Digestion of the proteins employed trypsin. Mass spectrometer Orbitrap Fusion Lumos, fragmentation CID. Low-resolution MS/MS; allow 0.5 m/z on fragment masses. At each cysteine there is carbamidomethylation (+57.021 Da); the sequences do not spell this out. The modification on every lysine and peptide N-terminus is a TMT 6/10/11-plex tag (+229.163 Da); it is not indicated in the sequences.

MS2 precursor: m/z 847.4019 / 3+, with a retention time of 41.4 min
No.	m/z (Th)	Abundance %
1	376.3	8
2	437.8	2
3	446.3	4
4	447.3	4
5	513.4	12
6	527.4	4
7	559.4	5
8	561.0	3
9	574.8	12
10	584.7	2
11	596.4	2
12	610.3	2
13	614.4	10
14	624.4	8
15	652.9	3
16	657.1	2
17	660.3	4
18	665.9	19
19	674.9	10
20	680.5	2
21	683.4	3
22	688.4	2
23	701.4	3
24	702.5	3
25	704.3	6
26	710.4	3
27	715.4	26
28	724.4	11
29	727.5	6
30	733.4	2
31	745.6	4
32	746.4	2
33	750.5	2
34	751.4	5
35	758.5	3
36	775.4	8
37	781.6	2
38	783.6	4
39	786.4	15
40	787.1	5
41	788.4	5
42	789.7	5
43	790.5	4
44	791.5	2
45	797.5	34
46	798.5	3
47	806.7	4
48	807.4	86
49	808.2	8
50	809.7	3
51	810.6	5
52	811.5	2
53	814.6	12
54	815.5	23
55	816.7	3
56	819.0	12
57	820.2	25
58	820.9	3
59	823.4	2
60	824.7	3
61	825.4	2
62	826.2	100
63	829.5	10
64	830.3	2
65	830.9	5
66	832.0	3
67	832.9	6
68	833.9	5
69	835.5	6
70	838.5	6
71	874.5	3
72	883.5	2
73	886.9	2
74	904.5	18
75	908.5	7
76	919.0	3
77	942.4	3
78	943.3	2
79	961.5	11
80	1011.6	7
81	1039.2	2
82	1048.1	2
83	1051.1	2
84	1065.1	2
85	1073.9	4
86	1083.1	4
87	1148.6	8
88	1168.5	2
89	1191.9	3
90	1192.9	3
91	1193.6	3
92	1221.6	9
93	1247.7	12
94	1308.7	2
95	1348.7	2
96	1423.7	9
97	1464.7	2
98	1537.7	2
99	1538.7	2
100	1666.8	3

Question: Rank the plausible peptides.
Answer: TDEEAEGPYSDNEM[Oxidation]LTHK [confident]

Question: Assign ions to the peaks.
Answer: 904.5 b6, 819.0 y12++, 513.4 y2, 961.5 b7, 614.4 y3, 1221.6 b9, 1423.7 b11, 376.3 y1, 775.4 b5, 727.5 y4, 704.3 b4, 446.3 b2, 660.3 y9++, 1083.1 b17++, 1666.8 b13, 919.0 y14++, 883.5 y13++, 1048.1 y16++, 1308.7 b10, 1537.7 b12, 1538.7 b12 M+1

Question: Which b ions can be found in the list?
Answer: b2, b4, b5, b6, b7, b9, b10, b11, b12, b13 and b17.

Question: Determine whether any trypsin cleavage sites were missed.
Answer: Zero missed sites.